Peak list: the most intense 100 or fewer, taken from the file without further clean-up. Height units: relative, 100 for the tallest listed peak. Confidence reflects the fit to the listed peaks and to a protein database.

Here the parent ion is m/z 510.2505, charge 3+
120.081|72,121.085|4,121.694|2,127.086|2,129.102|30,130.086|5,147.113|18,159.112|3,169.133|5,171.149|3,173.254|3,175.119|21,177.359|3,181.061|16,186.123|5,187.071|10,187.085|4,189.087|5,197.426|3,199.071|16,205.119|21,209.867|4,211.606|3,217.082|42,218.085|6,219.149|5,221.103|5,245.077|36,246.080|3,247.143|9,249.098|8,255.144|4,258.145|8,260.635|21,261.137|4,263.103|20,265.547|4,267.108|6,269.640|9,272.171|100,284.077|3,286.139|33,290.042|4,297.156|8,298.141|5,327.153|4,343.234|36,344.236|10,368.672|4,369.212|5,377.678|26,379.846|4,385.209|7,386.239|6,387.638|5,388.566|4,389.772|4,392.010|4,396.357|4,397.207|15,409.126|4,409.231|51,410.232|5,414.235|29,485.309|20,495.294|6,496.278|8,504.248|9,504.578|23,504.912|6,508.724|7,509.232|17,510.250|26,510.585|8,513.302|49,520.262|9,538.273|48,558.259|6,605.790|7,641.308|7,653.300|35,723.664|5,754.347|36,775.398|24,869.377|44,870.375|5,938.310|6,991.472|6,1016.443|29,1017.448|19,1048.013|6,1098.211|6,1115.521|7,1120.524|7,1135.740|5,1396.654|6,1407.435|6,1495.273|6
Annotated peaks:
120.081 imm. F
121.085 imm. F M+1
175.119 y(1)
186.123 b(2)
187.071 internal GE
189.087 internal DT-CO
199.071 internal DT-H2O
205.119 y(3)++
217.082 internal DT
218.085 internal DT M+1
219.149 internal VF-CO
245.077 internal DE
246.080 internal DE M+1
247.143 internal VF
249.098 internal EH-H2O
255.144 y(2)-NH3
260.635 y(4)-H2O++
261.137 y(4)-H2O++ M+1
263.103 internal FD
267.108 internal EH
269.640 y(4)++
272.171 y(2)
286.139 internal GEV
297.156 b(3)-H2O
298.141 b(3)-NH3
327.153 y(5)++
368.672 y(6)-H2O++
377.678 y(6)++
385.209 internal GEVV
386.239 a(4)
397.207 b(4)-NH3
409.231 y(3)
410.232 y(3) M+1
414.235 b(4)
485.309 a(5)
495.294 b(5)-H2O
496.278 b(5)-NH3
504.248 precursor-H2O+++
504.578 precursor-NH3+++
504.912 precursor-NH3+++ M+1
510.250 precursor+++
510.585 precursor+++ M+1
513.302 b(5)
520.262 y(4)-H2O
538.273 y(4)
558.259 y(9)++
653.300 y(5)
754.347 y(6)
775.398 b(7)
869.377 y(7)
870.375 y(7) M+1
991.472 b(9)
1016.443 y(8)
1017.448 y(8) M+1
1115.521 y(9)
1120.524 b(10)
Likeliest peptide: KGEVVFDTDEHPR (99%)
Calculated mass: 1527.7318 Da
Precursor error: -1.4 ppm
Intensity explained: 78%
Cleavages seen: 10 of 12
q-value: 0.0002
Taxon: Candidatus Thiodictyon
Stretches of unproven order: K1-G2, E3-V4

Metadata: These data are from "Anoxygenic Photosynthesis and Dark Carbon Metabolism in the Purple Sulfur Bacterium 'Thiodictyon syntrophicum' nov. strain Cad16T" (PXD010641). Species: Candidatus Thiodictyon syntrophicum str. Cad16. Recorded for this sample: strain: Cad16T; genome: GCA_002813775.1; material: cells from in situ dialysis bag culture; medium: autotrophic Pfennig's medium II; setting: Lake Cadagno chemocline, in situ. The protease used was trypsin. Peptides were fragmented with HCD and the spectra were recorded on Q Exactive.